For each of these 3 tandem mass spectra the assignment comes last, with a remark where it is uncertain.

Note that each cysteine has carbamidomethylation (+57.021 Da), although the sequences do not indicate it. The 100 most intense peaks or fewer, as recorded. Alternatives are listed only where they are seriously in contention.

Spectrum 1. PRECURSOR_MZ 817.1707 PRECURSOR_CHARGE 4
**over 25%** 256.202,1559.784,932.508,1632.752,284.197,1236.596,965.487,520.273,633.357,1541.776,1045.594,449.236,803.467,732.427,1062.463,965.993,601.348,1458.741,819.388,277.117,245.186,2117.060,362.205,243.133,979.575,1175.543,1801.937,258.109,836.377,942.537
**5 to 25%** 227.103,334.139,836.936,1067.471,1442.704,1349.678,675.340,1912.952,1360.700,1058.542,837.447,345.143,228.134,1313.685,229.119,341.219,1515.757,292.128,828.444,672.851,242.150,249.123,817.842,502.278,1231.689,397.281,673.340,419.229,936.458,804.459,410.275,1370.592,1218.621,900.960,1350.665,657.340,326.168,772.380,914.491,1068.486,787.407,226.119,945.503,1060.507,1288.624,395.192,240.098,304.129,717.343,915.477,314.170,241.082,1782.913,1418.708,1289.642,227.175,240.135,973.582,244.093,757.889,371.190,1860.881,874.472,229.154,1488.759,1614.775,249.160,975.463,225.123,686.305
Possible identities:
* FTAVTPDGATVEVTVRVADINDHAPAFPQAR | weak
Neutral mass: 3264.654 Da
Ions assigned: b2 249.123; b4 419.229; b5 520.273; y13-H2O 2+ 717.343; b19 2+ 965.487; b19 2+ M+1 965.993; b11 1060.507; b13 1288.624; b15 1488.759; y30 2+ 1559.784; b19-NH3 1912.952

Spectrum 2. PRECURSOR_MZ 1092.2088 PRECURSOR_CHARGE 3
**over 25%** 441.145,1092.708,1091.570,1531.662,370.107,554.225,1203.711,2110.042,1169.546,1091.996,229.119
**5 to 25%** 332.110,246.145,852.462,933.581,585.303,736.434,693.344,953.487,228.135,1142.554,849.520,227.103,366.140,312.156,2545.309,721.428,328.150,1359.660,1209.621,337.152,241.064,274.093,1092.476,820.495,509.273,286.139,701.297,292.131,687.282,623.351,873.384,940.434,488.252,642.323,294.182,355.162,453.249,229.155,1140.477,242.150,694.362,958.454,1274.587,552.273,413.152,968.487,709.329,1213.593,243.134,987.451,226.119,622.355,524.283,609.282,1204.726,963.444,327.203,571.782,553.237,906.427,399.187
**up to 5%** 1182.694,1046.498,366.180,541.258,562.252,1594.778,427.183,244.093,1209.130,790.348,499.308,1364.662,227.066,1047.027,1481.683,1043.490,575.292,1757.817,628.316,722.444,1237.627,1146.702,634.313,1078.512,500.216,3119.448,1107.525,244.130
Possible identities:
* SEDIYEITGHEGAEPETNVGNVIVVLNTFK | strong
Mods: none
Calculated mass: 3273.6041 Da
Taxon: Mus musculus
Neutral mass: 3273.605 Da
Stretches of unproven order: S1-D3, I4-E14, P15-V19, N21-V22, N27-T28, F29-K30
Ions assigned: y2 294.182; b3 332.110; b4-H2O 427.183; y4 509.273; y5 622.355; y6 721.428; y7 820.495; y8 933.581; y10 1146.702; y11 1203.711; b14 1531.662

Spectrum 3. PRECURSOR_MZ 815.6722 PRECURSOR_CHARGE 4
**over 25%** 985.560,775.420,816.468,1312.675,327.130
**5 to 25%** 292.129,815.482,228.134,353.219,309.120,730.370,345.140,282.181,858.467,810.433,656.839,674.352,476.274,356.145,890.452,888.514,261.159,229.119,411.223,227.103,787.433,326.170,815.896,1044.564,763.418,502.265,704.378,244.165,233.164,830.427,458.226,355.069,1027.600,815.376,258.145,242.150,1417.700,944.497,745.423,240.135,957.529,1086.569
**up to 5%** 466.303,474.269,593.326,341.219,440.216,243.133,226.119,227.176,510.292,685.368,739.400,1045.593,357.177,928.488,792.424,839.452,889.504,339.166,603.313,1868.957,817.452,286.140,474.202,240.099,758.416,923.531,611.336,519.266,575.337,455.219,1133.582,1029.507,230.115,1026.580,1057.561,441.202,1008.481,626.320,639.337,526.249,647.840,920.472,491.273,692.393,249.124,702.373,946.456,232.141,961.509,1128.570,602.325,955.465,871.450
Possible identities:
* ESQLPALAIYESVDDKWDTLPIAEVTVEK | strong
Mods: none
Calculated mass: 3258.6548 Da
Taxon: Mus musculus
Neutral mass: 3258.660 Da
Stretches of unproven order: E1-Q3, P5-A6, E11-L20, T26-K29
Ions assigned: y2-H2O 258.145; internal-LPA 282.181; b3-H2O 327.130; b3 345.140; internal-PALA 353.219; internal-PIAE 411.223; b4-H2O 440.216; b4-NH3 441.202; b4 458.226; internal-PALAI 466.303; y4 476.274; internal-PIAEV 510.292; y5 575.337; b6 626.320; y6 704.378; b7 739.400; y7 775.420; b8-H2O 792.424; b8 810.433; b16-H2O 2+ 871.450; y8 888.514; b9 923.531; y9 985.560; b10 1086.569

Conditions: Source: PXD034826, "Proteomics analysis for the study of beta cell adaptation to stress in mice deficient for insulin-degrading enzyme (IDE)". This sample is of Mus musculus origin. Islets (~100 per mouse) lysed in RIPA, ethanol-precipitated, reduced/alkylated (TCEP/CAA), trypsin digested; nanoLC on 50 cm C18 column, 180 min gradient, Q Exactive Plus, top-10 data-dependent HCD, triplicate injections. The sample: strain: NOD; material: pancreatic islets. Proteins were digested with trypsin. Fragments with a clear isotope pattern were recalculated as singly charged ions.